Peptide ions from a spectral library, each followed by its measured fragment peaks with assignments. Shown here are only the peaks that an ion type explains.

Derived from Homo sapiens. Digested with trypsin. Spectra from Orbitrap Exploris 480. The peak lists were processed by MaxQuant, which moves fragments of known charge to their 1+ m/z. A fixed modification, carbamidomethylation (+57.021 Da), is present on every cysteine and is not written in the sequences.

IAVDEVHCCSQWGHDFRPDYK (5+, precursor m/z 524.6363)
185.130 9 b(2)
187.109 3 internal VD-28
215.104 3 internal VD
245.078 4 internal DE
310.178 14 y(2)
516.262 6 internal DFRP
812.356 3 y(19)^3+
825.427 10 y(6)
1077.520 5 y(8)
1134.541 9 y(9)
1320.621 9 y(10)
1855.776 7 y(14)
1992.829 23 y(15)
2091.903 10 y(16)
2202.932 6 y(17)-18
2220.942 10 y(17)
2317.953 11 y(18)-18
2335.971 100 y(18)
2435.041 4 y(19)
2436.031 7 y(19) M+1
Estimated probability: 99%